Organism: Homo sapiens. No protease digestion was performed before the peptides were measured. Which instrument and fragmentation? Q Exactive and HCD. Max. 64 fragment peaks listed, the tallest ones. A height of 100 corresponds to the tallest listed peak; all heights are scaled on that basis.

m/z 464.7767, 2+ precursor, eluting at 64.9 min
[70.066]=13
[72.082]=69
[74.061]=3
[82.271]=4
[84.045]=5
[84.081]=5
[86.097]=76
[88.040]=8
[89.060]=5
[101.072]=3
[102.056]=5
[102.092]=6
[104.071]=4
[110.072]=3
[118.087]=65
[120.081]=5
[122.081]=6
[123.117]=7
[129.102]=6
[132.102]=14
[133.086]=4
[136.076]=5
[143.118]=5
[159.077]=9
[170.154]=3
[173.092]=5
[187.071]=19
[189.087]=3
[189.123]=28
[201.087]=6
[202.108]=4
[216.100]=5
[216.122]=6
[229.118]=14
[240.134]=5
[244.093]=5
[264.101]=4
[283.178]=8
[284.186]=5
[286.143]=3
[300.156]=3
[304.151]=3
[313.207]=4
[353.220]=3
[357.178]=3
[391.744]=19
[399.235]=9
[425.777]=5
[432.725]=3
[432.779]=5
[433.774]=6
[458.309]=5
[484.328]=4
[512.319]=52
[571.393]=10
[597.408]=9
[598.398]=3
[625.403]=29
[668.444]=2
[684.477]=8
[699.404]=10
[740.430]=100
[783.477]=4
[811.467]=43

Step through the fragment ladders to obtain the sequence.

For the precursor at m/z 464.7767 in charge state 2+, the neutral mass is 927.539 Da.

Reading the y ions from the C-terminus, with water plus a proton (19.018) as the start:
y1 118.087: +99.069 = V
y2 189.123: +71.036 = A
y3 304.151: +115.028 = D
Delta (MH+ - last y): 624.40 = unidentified residues

Here is the b series, read from the N-terminus and starting from a proton (1.007):
b? 399.235: +398.228 = unidentified residues
b? 512.319: +113.084 = L/I
b? 625.403: +113.084 = L/I
b? 740.430: +115.027 = D
b? 811.467: +71.037 = A
What remains between the final b ion and the whole peptide (MH+, less water)? 99.07 = V

The steps fix <398.228>LLDAV, where a mass stands for residues that they leave open. I and L are not distinguished.

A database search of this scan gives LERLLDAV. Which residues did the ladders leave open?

LER weighs 398.228, for the gap of 398.228.
The whole peptide comes to 927.539 Da, against 927.539 measured.

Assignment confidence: 98%
Peak assignments: {"imm. V": 72.082, "imm. E-H2O": 84.045, "imm. L/I": 86.097, "imm. D": 88.040, "imm. E": 102.056, "y1": 118.087, "int DA-CO": 159.077, "int DA": 187.071, "y2": 189.123, "int LD": 229.118, "y3-H2O": 286.143, "int LDA": 300.156, "y3": 304.151, "b5(2+)": 313.207, "b3": 399.235, "a4": 484.328, "b4": 512.319, "a5": 597.408, "b5": 625.403, "b6": 740.430, "a7": 783.477, "b7": 811.467}